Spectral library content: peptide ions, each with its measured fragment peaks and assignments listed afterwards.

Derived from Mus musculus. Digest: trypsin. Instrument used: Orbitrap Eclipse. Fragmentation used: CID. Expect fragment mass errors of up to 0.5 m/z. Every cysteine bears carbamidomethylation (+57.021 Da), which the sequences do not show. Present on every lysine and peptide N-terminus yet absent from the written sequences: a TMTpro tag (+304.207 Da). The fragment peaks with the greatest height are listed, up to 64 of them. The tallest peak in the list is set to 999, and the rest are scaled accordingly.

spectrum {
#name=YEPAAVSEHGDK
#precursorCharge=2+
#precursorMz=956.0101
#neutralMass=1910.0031
(451.49, 501) = y1
(468.15, 181) = b1
(469.15, 306)
(581.46, 134)
(597.05, 240)
(597.66, 348) = b2
(630.64, 262)
(721.07, 690)
(737.94, 308)
(760.81, 779)
(765.14, 434)
(807.15, 130)
(886.13, 219)
(887.74, 520)
(889.62, 122) = y5
(890.31, 139)
(906.97, 164)
(913.00, 206)
(922.96, 220)
(926.77, 271)
(932.89, 631)
(935.36, 268) = b6
(936.22, 140) = b6 13C
(946.80, 655) = precursor-H2O++
(976.56, 531) = y6
(978.77, 154)
(1022.46, 420) = b7
(1097.49, 272)
(1099.20, 423)
(1146.48, 169) = y8
(1147.59, 381)
(1150.66, 259)
(1151.89, 276) = b8
(1154.35, 235)
(1217.99, 233)
(1238.42, 117)
(1248.30, 286)
(1253.35, 238)
(1273.08, 396)
(1297.02, 315)
(1300.23, 222)
(1314.77, 999) = y10
(1343.50, 235)
(1344.73, 155)
(1393.94, 126)
(1442.47, 213)
(1443.55, 185)
(1460.77, 846) = b11
(1462.76, 230)
(1546.45, 287)
(1606.76, 157)
(1661.07, 188)
(1732.62, 196)
(1738.99, 289)
(1749.68, 146)
(1751.25, 478)
(1752.25, 184)
(1753.18, 344)
(1753.95, 484)
(1754.92, 157)
(1755.90, 441)
(1756.82, 145)
(1757.84, 226)
(1782.88, 187)
}
Match probability: 0.99

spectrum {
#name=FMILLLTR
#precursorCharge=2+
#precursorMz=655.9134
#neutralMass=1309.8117
(230.20, 71)
(232.13, 17)
(233.14, 23)
(259.35, 67)
(305.28, 27)
(328.10, 21)
(354.34, 21)
(372.43, 61)
(405.33, 86)
(424.17, 91) = a1
(452.24, 138) = b1
(461.60, 63)
(471.60, 17)
(502.46, 50) = y4
(546.84, 55)
(548.18, 22)
(572.78, 21)
(583.42, 103) = b2
(590.81, 40)
(615.70, 59)
(624.73, 24)
(633.82, 106)
(635.05, 29)
(638.31, 80)
(646.84, 170) = precursor-H2O++
(696.36, 176) = b3
(728.38, 45) = y6
(729.30, 18) = y6 13C
(779.14, 17)
(809.46, 325) = b4
(810.23, 44)
(859.84, 260) = y7
(877.45, 17)
(894.65, 20) = a5
(922.62, 279) = b5
(923.78, 22) = b5 13C
(1006.60, 89)
(1008.92, 22)
(1035.69, 254) = b6
(1037.66, 18)
(1078.56, 32)
(1079.68, 42)
(1081.80, 179)
(1092.75, 23)
(1109.01, 27)
(1118.79, 33) = b7-H2O
(1132.74, 25)
(1136.72, 106) = b7
(1137.80, 31) = b7 13C
(1149.77, 416)
(1150.70, 624)
(1151.71, 311)
(1152.82, 319)
(1153.73, 467)
(1154.67, 470)
(1155.70, 999)
(1156.78, 528)
(1158.61, 30)
(1178.64, 40)
(1179.83, 17)
(1180.72, 37)
(1181.95, 53)
(1183.80, 71)
(1184.96, 55)
}
Match probability: 0.99